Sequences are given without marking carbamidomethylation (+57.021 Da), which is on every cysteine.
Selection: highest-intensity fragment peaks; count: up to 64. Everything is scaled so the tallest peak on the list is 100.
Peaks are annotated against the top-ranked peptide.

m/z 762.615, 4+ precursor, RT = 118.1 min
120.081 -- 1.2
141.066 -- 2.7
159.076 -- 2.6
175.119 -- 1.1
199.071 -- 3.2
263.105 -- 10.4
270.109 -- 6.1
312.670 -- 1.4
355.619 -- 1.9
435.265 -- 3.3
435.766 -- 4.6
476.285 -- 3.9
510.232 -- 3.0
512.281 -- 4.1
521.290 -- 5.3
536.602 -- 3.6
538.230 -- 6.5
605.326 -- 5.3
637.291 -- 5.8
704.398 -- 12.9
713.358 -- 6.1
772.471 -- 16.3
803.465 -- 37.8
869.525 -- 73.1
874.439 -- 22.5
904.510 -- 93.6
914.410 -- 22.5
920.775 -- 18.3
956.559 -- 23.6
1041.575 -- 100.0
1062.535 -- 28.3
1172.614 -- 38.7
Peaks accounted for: y_1 at 175.12 | y_4 at 476.29 | y_5 at 605.33 | y_6 at 704.40 | y_7 at 803.47 | y_8 at 904.51 | y_9 at 1041.58 | y_9^2 at 521.29 | y_10 at 1172.61 | y_15^2 at 874.44 | y_18^2 at 1062.54 | y_24^3 at 920.78 | b_2 at 159.08 | y_9-18^2 at 512.28 | b_2-18 at 141.07 | b_3-18 at 270.11 | internal-FD at 263.11 | internal-PDSTH at 538.23 | internal-PDSTHV at 637.29 | F immonium at 120.08
Call: ASEPDSTHVYNVAEFDLMHTVVESLTR
How sure: 90%
Elemental formula: C132H203N35O46S; Cleavages seen: 12 of 26; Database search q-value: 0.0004; Protein's organism: Homo sapiens; Observed mass: 3046.431 Da; Order taken from the database: A1-S2, P4-V9, Y10-V12, A13-L17, S24-T26

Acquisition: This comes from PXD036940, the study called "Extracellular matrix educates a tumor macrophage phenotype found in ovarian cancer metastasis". The sample under study is from Homo sapiens. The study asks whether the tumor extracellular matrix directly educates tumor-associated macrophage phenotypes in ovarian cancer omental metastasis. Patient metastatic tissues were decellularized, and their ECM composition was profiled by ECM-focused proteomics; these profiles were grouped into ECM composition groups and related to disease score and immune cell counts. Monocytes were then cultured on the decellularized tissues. The digesting enzyme was trypsin. Measured on Q Exactive.